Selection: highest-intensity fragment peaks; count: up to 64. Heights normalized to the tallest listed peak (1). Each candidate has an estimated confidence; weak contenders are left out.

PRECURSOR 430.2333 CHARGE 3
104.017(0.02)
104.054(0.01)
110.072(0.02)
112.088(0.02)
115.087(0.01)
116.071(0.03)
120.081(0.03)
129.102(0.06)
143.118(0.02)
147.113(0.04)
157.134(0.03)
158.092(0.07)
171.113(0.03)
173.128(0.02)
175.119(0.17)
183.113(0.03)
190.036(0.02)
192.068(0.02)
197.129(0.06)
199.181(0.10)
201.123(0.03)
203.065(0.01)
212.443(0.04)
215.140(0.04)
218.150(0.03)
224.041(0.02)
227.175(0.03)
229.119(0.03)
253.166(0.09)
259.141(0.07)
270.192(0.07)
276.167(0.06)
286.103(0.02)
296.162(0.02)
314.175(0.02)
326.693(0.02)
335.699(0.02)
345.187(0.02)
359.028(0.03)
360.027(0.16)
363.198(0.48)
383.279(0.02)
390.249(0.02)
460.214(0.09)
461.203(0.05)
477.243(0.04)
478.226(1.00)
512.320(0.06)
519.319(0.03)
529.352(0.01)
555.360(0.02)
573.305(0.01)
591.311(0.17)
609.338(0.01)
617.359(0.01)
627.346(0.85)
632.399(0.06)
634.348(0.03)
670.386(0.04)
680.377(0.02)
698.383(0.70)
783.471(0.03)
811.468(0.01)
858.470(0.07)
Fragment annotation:
175.119 y(1)
276.167 y(2)
363.198 y(3)
478.226 y(4)
591.311 y(5)
296.162 y(5)++
270.192 b(2)
383.279 b(3)
512.320 b(4)
627.346 b(5)
314.175 b(5)++
698.383 b(6)
811.468 b(7)
158.092 y(1)-NH3
259.141 y(2)-NH3
345.187 y(3)-H2O
460.214 y(4)-H2O
461.203 y(4)-NH3
573.305 y(5)-H2O
253.166 b(2)-NH3
609.338 b(5)-H2O
680.377 b(6)-H2O
670.386 a(6)
783.471 a(7)
201.123 internal LN[Deamidated]-CO
203.065 internal N[Deamidated]S
229.119 internal LN[Deamidated]
112.088 imm. R-NH3
ID: LRIEDALN[Deamidated]STR
Assignment confidence: very strong
Modified residues: deamidation on N8; Error: -0.2 ppm; Matched intensity: 77%; Cleavages seen: 9 of 10; Protein: Chaperonin GroEL (groEL, P28598); Location: 392-402; Species: Bacillus subtilis; Observed mass: 1287.678 Da

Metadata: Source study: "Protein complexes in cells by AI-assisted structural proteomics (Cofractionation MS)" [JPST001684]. Derived from Bacillus subtilis subsp. subtilis str. 168. Experimental condition: strain: 168. Peptides were produced with trypsin as the protease. Source instrument: Q Exactive.